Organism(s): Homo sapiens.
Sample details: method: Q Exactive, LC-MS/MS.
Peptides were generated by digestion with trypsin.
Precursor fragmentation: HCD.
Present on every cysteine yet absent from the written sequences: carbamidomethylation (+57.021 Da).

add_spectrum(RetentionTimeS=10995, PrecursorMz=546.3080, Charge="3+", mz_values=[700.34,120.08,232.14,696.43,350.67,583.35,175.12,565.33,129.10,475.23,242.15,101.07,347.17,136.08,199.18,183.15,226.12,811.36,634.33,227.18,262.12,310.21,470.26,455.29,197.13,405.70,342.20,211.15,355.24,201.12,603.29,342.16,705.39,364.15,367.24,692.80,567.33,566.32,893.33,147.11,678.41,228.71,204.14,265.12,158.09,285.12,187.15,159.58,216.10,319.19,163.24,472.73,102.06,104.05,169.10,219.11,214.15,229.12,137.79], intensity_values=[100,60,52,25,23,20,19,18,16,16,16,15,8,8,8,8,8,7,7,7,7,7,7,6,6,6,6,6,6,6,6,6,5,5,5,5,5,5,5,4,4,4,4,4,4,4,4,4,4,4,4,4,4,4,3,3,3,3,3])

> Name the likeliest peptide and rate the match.
QLLLDILQPQQN(deam)GR
Confidence: 0.99

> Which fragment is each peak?
101.07 = a1 | 158.09 = y1-NH3 | 175.12 = y1 | 199.18 = int LL-CO | 214.15 = a2 | 226.12 = int QP | 227.18 = int LL | 232.14 = y2 | 242.15 = b2 | 342.16 = y6-NH3²⁺ | 342.20 = int LLD | 347.17 = y3 | 350.67 = y6²⁺ | 355.24 = b3 | 455.29 = int LLLD | 470.26 = int DILQ | 475.23 = y4 | 565.33 = b5-H2O | 566.32 = b5-NH3 | 583.35 = b5 | 603.29 = y5 | 678.41 = b6-H2O | 696.43 = b6 | 700.34 = y6 | 811.36 = y7-NH3

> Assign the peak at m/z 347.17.
m/z 347.17 = y3; the last 3 residues (NGR), charge 1+.

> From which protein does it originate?
Phosphorylase b kinase regulatory subunit beta (PHKB, Q93100), residues 909 to 922.

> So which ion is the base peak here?
The signal at m/z 700.34 is annotated y6: the last 6 residues (PQQNGR), charge 1+.